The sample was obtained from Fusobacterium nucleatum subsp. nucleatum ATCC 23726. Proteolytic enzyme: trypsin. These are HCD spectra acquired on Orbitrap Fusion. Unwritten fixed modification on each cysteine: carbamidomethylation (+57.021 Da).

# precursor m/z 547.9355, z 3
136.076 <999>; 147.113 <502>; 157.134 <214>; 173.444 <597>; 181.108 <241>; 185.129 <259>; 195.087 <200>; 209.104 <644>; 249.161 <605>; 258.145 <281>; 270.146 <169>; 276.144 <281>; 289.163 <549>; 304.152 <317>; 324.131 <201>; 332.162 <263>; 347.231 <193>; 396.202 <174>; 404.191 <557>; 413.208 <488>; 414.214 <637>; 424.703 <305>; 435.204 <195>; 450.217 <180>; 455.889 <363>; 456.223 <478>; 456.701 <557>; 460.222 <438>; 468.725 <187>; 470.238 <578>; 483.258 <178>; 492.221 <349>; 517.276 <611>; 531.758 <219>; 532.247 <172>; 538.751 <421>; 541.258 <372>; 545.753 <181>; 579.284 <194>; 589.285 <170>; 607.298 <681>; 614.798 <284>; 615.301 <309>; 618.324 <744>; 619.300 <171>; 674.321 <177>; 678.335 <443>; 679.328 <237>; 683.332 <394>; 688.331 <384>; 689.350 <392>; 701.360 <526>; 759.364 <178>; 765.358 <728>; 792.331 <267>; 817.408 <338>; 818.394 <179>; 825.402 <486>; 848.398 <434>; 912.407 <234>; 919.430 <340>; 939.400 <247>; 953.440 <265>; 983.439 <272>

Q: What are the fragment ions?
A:
- y1, 147.113
- y3, 413.208
- y4, 470.238
- y5, 607.298
- y5^2+, 304.152
- y6, 678.335
- y7, 825.402
- y8, 953.440
- y10^2+, 579.284
- y11^2+, 614.798
- y12^2+, 683.332
- y12^3+, 455.889
- b3, 414.214
- b6, 689.350
- b7, 817.408
- b11^2+, 615.301
- y2-H2O, 258.145
- y5-H2O, 589.285
- y7-H2O^2+, 404.191
- y8-NH3^2+, 468.725
- y12-H2O^2+, 674.321
- b3-H2O, 396.202
- a2, 249.161
- HA-CO internal, 181.108
- HG internal, 195.087
- HA internal, 209.104
- GHE internal, 324.131
- imm(Y), 136.076
- y12^3+ isotope, 456.223

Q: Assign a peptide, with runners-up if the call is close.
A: YLHAGFQFAHGHEK
Reliability: 99%
Probably co-isolated: IAM[+15.9949]M[+15.9949]TLDGGR [z=2] - b2 185.129, y3 289.163, y5 517.276, y6 618.324, y7 765.358, y9 983.439